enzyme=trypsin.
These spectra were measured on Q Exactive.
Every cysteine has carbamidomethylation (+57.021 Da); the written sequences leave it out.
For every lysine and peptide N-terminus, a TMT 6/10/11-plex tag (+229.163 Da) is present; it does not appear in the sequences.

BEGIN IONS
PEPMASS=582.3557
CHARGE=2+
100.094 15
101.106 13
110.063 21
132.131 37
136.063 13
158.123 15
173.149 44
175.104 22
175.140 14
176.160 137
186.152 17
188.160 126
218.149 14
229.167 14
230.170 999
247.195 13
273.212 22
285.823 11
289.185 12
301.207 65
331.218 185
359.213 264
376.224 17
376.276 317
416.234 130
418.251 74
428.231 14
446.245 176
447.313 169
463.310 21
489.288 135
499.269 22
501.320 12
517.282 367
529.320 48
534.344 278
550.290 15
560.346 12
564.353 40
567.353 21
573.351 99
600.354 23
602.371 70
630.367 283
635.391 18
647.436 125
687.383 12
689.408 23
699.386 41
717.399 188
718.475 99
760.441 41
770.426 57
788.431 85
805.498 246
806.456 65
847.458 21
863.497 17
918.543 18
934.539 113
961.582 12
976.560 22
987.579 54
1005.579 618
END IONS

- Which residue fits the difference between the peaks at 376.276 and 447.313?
  Gap: 71.037 | Match: alanine (A) | Residue mass: 71.037

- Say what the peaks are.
  cleaved tag at 230.170 | b3+ at 517.282 | y1+ at 376.276 | b4+ at 630.367 | y3+ at 534.344 | b1+ at 359.213 | y6+ at 805.498 | b5+ at 717.399 | a1+ at 331.218 | b2+ at 446.245 | y2+ at 447.313 | a3+ at 489.288 | precursor-H2O++ at 573.351 | b6+ at 788.431 | a2+ at 418.251 | a4+ at 602.371 | b6-H2O+ at 770.426 | b5-H2O+ at 699.386 | a6+ at 760.441 | a5+ at 689.408 | b3-H2O+ at 499.269 | b2-H2O+ at 428.231

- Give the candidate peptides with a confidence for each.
  ESALSAK
Confidence in the match: secure, 99%

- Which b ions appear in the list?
  b1, b2, b3, b4, b5 and b6.

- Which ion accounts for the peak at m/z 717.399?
  The peak at m/z 717.399 is the ion b5+, which here means the first 5 residues (ESALS), charge 1+.

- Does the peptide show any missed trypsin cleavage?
  None were missed.